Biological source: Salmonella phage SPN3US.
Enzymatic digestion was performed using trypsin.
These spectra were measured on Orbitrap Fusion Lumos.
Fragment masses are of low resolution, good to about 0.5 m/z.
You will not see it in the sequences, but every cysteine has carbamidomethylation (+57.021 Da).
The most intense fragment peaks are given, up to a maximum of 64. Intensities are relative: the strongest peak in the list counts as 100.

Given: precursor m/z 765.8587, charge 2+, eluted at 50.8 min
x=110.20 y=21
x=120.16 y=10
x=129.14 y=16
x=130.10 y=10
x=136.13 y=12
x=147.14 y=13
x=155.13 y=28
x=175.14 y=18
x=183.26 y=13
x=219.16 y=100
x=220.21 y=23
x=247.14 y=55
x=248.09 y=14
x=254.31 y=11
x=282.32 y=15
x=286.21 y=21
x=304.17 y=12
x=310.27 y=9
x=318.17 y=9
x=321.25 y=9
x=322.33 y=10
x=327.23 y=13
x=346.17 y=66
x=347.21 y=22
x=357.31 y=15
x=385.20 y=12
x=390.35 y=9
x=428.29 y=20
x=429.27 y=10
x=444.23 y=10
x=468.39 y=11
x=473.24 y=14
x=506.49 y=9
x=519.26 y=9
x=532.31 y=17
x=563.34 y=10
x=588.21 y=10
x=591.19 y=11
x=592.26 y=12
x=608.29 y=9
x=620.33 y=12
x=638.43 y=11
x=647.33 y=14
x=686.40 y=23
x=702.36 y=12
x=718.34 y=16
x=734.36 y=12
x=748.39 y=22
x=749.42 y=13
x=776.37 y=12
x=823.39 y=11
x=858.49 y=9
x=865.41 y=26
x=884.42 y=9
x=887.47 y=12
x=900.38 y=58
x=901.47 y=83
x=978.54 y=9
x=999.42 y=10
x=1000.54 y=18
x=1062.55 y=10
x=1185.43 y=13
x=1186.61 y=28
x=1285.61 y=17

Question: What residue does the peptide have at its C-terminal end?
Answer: It is lysine (K).

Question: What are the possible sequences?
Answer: M(+15.99)VVGEVPTNDYYK (99%)

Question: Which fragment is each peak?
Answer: 219.16 (a2), 346.17 (b3), 900.38 (y7), 247.14 (b2), 532.31 (b5), 129.14 (y1-H2O), 473.24 (y3), 1185.43 (y10), 147.14 (y1), 136.13 (Imm-Y), 702.36 (y5), 385.20 (b4-H2O), 588.21 (y4), 999.42 (y8), 310.27 (y2), 318.17 (a3)

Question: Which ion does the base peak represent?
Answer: That's a2 at m/z 219.16, in other words the first 2 residues (MV), charge 1+, minus CO.

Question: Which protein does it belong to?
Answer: Putative virion structural protein 25 (SPN3US_0258, G5DF01), residues 489 to 501.

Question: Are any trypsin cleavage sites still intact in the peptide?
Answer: Zero.

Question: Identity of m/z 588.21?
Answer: The ion at m/z 588.21 is y4, corresponding to the last 4 residues (DYYK), charge 1+.